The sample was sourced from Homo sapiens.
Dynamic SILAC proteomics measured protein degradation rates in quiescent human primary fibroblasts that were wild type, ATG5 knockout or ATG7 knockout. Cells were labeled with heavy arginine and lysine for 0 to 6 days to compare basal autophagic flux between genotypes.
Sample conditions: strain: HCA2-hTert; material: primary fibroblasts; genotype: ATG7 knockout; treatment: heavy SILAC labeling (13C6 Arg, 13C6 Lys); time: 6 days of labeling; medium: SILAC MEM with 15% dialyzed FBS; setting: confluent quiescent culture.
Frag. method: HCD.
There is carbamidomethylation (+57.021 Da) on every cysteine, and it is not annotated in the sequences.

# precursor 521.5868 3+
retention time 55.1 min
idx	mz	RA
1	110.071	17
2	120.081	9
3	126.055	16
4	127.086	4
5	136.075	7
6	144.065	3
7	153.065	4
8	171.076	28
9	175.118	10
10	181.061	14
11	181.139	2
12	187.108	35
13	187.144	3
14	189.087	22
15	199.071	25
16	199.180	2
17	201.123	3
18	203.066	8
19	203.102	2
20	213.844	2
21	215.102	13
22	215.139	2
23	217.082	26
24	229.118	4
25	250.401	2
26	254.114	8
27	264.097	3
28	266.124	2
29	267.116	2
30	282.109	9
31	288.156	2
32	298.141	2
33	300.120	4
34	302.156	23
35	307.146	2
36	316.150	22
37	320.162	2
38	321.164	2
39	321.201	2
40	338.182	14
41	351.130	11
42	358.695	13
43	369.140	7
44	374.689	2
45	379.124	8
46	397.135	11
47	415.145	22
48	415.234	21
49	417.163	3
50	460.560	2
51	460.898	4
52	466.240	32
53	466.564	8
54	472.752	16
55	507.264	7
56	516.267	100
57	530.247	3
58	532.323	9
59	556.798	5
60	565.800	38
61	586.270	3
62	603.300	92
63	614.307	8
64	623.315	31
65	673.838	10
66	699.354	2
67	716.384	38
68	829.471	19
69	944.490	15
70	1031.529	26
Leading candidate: ESTDVSDLLHQYR (confidence 99%)
Calculated mass: 1561.7372 Da
Error: +0.8 ppm
Backbone bonds with an ion: 11 of 12
Protein match: Proteasome subunit beta type-8 (PSMB8, P28062)
Species: Homo sapiens
Precursor neutral mass: 1561.739 Da
Ion assignments:
110.071  imm H
136.075  imm Y
175.118  y1
187.108  internal-VS
189.087  a2
199.071  b2-H2O
201.123  internal-DL-CO
203.066  internal-SD
215.102  internal-DV
217.082  b2
229.118  internal-DL
266.124  internal-HQ
298.141  internal-TDV-H2O
300.120  b3-H2O
302.156  y4++
316.150  internal-TDV
338.182  y2
358.695  y5++
415.145  b4-H2O
415.234  y6++
417.163  internal-DVSD
466.240  y3
472.752  y7++
507.264  y8-H2O++
516.267  y8++
556.798  y9-H2O++
565.800  y9++
586.270  y4-NH3
603.300  y4
614.307  y10-H2O++
623.315  y10++
673.838  y11++
699.354  y5-NH3
716.384  y5
829.471  y6
944.490  y7
1031.529  y8